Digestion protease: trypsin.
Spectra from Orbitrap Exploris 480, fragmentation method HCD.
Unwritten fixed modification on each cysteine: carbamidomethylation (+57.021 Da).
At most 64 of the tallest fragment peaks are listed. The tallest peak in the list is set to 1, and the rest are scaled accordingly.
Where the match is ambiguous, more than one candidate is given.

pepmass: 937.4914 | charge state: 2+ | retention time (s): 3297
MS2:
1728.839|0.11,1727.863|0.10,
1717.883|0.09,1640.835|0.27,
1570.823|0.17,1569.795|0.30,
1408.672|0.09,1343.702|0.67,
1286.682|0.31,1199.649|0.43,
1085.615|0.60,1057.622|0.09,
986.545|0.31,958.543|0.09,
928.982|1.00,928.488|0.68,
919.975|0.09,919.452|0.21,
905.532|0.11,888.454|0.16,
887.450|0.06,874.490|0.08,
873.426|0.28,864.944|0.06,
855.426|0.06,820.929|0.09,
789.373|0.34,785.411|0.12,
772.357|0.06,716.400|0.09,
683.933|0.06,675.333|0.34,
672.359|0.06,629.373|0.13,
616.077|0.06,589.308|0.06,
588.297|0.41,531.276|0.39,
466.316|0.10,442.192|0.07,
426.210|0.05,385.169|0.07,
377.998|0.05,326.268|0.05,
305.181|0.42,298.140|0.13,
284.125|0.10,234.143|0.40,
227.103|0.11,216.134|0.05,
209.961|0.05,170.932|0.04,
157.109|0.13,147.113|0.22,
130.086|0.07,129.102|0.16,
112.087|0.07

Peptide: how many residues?
19 residues.

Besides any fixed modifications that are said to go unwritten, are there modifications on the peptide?
Modifications to report: none.

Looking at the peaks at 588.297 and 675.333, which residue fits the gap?
Measured gap 87.036 versus residue mass 87.032: a match to serine (S).

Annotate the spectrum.
y(1)+ +K at 147.113, y(2)+ +S at 234.143, y(3)+ +A at 305.181, y(5)+ +PE at 531.276, y(6)+ +G at 588.297, y(7)+ +S at 675.333, y(8)+ +N at 789.373, y(9)+ +V at 888.454, y(15)+ at 1408.672, y(18)+ +PVI at 1717.883, b(4)+ at 466.316, b(5)+ +Y at 629.373, b(6)+ +S at 716.400, b(10)+ at 986.545, b(11)+ +V at 1085.615, b(12)+ +N at 1199.649, b(13)+ +S at 1286.682, b(14)+ +G at 1343.702, b(14)++ at 672.359, b(16)+ +PE at 1569.795, b(16)++ at 785.411, b(17)+ +A at 1640.835, b(17)++ at 820.929, b(18)+ +S at 1727.863, y(1)-H2O+ at 129.102, y(1)-NH3+ at 130.086, y(2)-H2O+ at 216.134, y(8)-NH3+ at 772.357, b(18)-H2O++ at 855.426, a(10)+ at 958.543, p-H2O++ at 928.488, p-NH3++ at 928.982, internal-PE at 227.103, internal-GPE at 284.125, internal-PEA at 298.140, internal-PEAS at 385.169, imm. R-NH3 at 112.087

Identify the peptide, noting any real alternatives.
RPVIYSGGGVVNSGPEASK
Estimated probability: 99%

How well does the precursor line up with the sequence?
We calculate m/z 937.4920, so the error is -0.6 ppm.

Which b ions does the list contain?
b4, b5, b6, b10, b11, b12, b13, b14, b16, b17 and b18.

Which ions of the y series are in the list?
y1, y2, y3, y5, y6, y7, y8, y9, y15 and y18.